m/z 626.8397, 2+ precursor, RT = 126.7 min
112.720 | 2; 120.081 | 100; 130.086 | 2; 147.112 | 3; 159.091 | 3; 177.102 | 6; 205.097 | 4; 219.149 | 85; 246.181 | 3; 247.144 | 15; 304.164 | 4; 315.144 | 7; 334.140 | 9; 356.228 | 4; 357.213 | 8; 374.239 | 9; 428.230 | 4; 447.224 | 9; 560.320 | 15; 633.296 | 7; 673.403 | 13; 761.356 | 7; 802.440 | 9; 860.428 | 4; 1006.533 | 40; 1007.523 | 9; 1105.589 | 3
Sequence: FVGFELWQVK, 99%
Modified residues: none
Formula: C63H89N13O14
Theoretical neutral mass: 1251.6652 Da
Precursor mass error: -0.3 ppm
Intensity explained: 92%
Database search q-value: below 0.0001
Protein: Calreticulin (Q9STD3)
Location: 317-326
Protein's organism: Chlamydomonas reinhardtii
Residues whose order the peaks leave open: F1-V2
What each peak is: 120.081: imm F, 130.086: y1-NH3, 147.112: y1, 159.091: imm W, 177.102: int GF-CO, 205.097: int GF, 219.149: a2, 246.181: y2, 247.144: b2, 304.164: b3, 315.144: int WQ, 334.140: int GFE, 356.228: y3-H2O, 357.213: y3-NH3, 374.239: y3, 428.230: int LWQ, 447.224: int GFEL, 560.320: y4, 673.403: y5, 802.440: y6, 1006.533: y8

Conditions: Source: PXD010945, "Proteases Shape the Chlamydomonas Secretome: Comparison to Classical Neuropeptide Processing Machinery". The material is from Chlamydomonas reinhardtii. Conditions of this sample: material: soluble secretome of mating gametes; extract: SDS-PAGE gel slice, tryptic digest. Proteins were proteolysed with trypsin. The data come from Orbitrap Fusion.